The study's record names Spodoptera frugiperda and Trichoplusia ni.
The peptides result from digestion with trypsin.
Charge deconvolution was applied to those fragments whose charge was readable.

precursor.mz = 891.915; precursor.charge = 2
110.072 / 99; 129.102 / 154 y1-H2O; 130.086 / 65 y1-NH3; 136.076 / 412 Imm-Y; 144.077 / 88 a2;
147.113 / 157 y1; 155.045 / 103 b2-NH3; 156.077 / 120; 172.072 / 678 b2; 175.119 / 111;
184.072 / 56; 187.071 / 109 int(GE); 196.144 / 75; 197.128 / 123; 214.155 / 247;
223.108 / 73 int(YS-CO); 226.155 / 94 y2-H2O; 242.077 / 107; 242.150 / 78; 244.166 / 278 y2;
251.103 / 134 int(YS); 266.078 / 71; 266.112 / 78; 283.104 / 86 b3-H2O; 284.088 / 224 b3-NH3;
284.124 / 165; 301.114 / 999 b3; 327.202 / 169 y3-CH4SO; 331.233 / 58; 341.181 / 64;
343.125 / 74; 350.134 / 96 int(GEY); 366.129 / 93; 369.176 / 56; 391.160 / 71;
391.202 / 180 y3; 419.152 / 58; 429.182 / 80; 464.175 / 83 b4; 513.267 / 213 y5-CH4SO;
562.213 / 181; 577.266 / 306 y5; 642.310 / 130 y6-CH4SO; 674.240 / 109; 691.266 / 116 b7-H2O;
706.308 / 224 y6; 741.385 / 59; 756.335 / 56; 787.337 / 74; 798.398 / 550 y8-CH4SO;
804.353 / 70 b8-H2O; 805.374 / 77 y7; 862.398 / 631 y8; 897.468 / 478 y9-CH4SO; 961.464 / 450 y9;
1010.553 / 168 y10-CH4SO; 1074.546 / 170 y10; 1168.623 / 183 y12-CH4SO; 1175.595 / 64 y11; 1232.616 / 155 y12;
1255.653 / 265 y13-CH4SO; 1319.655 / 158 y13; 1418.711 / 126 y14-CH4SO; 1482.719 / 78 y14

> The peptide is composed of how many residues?
Residues: 17.

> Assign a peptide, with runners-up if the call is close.
NGEYSGTIVGVEGEM[Oxidation]PK - secure, 99%

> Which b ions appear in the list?
b2, b3 and b4.

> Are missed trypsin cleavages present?
The peptide contains none.